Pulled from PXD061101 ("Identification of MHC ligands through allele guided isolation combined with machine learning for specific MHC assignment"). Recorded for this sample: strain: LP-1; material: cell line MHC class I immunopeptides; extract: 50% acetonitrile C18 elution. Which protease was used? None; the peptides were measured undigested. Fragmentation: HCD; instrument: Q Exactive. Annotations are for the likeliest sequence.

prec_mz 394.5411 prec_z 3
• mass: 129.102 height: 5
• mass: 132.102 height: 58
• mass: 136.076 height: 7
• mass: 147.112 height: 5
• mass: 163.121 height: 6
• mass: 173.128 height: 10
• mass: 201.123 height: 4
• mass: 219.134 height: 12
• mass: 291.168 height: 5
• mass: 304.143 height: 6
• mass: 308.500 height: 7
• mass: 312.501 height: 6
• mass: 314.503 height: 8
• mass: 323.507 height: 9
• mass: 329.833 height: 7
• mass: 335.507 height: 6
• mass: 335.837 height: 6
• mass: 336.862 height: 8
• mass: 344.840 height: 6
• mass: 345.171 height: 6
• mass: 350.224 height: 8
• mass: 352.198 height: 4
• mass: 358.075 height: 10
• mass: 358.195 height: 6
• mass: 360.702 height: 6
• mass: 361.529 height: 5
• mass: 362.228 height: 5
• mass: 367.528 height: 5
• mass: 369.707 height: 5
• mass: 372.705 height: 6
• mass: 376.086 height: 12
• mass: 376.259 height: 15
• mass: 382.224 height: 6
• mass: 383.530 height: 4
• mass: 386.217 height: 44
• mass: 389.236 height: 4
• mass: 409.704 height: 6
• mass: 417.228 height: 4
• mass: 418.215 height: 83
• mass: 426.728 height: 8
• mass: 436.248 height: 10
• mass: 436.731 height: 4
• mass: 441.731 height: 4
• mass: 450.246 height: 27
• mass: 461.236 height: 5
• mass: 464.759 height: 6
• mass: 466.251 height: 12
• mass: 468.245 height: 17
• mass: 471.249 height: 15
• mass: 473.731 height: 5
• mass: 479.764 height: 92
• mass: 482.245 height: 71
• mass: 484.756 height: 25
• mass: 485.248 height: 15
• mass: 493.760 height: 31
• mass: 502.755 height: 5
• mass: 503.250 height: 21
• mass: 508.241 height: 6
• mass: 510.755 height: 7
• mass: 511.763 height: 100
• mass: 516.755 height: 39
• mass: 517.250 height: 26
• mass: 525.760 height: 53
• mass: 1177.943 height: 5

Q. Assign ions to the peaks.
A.
y1+: 132.102
y2+: 219.134
b2+: 304.143
b3+: 417.228
b5++: 360.702
b6++: 418.215
b7++: 482.245
b8++: 525.760
y2-H2O+: 201.123
b6-NH3++: 409.704
b7-NH3++: 473.731
b8-H2O++: 516.755
b8-NH3++: 517.250
a3+: 389.236

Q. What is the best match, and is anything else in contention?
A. M[Oxidation]RIFRDQSL
Confidence in the match: 99%